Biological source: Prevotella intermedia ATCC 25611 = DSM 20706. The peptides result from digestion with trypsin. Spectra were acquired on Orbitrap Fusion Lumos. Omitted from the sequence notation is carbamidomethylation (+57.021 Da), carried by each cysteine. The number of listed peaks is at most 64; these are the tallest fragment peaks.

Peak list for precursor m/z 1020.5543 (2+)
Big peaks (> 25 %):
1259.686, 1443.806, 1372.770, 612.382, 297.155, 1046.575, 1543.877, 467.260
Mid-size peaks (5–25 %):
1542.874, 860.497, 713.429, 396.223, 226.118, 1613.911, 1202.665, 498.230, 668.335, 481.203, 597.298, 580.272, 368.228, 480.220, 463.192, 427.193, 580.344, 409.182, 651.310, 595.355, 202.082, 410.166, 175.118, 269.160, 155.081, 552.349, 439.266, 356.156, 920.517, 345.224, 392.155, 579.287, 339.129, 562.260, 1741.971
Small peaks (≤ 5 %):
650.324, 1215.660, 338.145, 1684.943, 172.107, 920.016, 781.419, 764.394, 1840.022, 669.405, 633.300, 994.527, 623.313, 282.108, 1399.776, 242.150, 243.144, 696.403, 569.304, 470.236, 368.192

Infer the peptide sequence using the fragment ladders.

For the precursor at m/z 1020.5543 in charge state 2+, the neutral mass is 2039.094 Da.

y series, reading in from the C-terminus, initial value water plus a proton (19.018):
y1 175.118: +156.100 = R
y3 345.224: +170.106 = a gap that fits A + V, or G + L/I (order open)
y 612.382: +267.158 = a gap of unknown composition
y 713.429: +101.047 = T
y 860.497: +147.068 = F
y 1046.575: +186.078 = W
y 1202.665: +156.090 = a gap that fits R, or G + V (order open)
y 1259.686: +57.021 = G
y 1372.770: +113.084 = L/I
y 1443.806: +71.036 = A
y 1542.874: +99.068 = V
y 1613.911: +71.037 = A
y 1684.943: +71.032 = A
y 1741.971: +57.028 = G
Step from the last y ion to MH+: 298.13 = a gap of unknown composition

The b series is read from the N-terminus and starts from a proton (1.007):
b2 202.082: +201.075 = a gap that fits N + S (order open)
b4 356.156: +154.074 = a gap that fits G + P (order open)
b5 427.193: +71.037 = A
b6 498.230: +71.037 = A
b7 597.298: +99.068 = V
b8 668.335: +71.037 = A
b9 781.419: +113.084 = L/I
b11 994.527: +213.108 = a gap that fits G + R, or N + V (order open)

From b 202.082, y 1741.971 and the neutral mass: 97.06 = P

Result: <201.075>PGAAVALG<156.090>WFT<267.158><170.106>R, incomplete where a mass is shown. Any L could be I.

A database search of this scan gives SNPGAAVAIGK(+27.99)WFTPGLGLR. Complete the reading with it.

201.075 = SN (calculated 201.075)
156.090 = K(+27.99) (calculated 156.090)
267.158 = PGL (calculated 267.158)
170.106 = GL (calculated 170.106)
Its calculated mass is 2039.095 Da, and the precursor gives 2039.094.

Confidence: 90%
Annotation:
| m/z | ion |
|---|---|
| 155.08 | int PG |
| 175.12 | y(1) |
| 202.08 | b(2) |
| 226.12 | int PGA |
| 242.15 | int AAV |
| 282.11 | b(3)-NH3 |
| 297.16 | int PGAA |
| 338.15 | b(4)-H2O |
| 339.13 | b(4)-NH3 |
| 345.22 | y(3) |
| 356.16 | b(4) |
| 396.22 | int PGAAV |
| 409.18 | b(5)-H2O |
| 410.17 | b(5)-NH3 |
| 427.19 | b(5) |
| 467.26 | int PGAAVA |
| 470.24 | a(6) |
| 480.22 | b(6)-H2O |
| 481.20 | b(6)-NH3 |
| 498.23 | b(6) |
| 569.30 | a(7) |
| 579.29 | b(7)-H2O |
| 580.27 | b(7)-NH3 |
| 595.36 | y(6)-NH3 |
| 597.30 | b(7) |
| 612.38 | y(6) |
| 650.32 | b(8)-H2O |
| 651.31 | b(8)-NH3 |
| 668.34 | b(8) |
| 696.40 | y(7)-NH3 |
| 713.43 | y(7) |
| 764.39 | b(9)-NH3 |
| 781.42 | b(9) |
| 860.50 | y(8) |
| 920.02 | y(18)++ |
| 920.52 | y(18)++ 13C |
| 994.53 | b(11) |
| 1046.58 | y(9) |
| 1202.67 | y(10) |
| 1259.69 | y(11) |
| 1372.77 | y(12) |
| 1443.81 | y(13) |
| 1542.87 | y(14) |
| 1543.88 | y(14) 13C |
| 1613.91 | y(15) |
| 1684.94 | y(16) |
| 1741.97 | y(17) |